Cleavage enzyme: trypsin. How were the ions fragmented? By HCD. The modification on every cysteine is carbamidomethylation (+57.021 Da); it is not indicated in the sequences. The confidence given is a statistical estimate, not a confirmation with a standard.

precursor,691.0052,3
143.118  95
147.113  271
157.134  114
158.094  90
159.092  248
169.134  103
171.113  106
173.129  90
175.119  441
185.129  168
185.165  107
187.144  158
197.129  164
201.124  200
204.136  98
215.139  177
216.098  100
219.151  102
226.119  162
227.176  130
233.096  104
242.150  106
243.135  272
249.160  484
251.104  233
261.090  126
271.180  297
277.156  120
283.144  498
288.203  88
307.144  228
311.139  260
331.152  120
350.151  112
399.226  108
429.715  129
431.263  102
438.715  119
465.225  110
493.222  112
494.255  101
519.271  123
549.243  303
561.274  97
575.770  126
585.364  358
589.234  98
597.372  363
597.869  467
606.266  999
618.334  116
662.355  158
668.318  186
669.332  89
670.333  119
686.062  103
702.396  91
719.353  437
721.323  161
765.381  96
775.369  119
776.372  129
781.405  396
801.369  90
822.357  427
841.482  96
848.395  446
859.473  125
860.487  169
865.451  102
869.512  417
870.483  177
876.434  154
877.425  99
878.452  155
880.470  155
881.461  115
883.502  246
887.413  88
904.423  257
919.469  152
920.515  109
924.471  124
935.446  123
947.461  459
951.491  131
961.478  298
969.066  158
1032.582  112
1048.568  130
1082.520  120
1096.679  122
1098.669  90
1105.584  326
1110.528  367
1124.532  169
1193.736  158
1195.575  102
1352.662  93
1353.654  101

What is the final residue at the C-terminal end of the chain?
That is arginine (R).

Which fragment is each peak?
y1-17 at 158.094 | y1 at 175.119 | b7-18^2 at 429.715 | b7^2 at 438.715 | b8-18^2 at 465.225 | y5 at 549.243 | y6-17 at 589.234 | y6 at 606.266 | b11-17^2 at 668.318 | y7 at 719.353 | b6 at 775.369 | y8 at 848.395 | b7 at 876.434 | a8 at 919.469 | b8 at 947.461 | y9 at 961.478 | b9 at 1110.528 | y10 at 1124.532 | y11 at 1195.575 | b11 at 1352.662 | b11 M+1 at 1353.654

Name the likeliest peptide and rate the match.
LREDFNTAYLELGGMGER, probability 0.99
Probably mixed in: YLGPAVLMQAYR/2 at m/z 691.37, with b2 at 277.156 | y6 at 781.405 | y7 at 880.470 | y9 at 1048.568 | y10 at 1105.584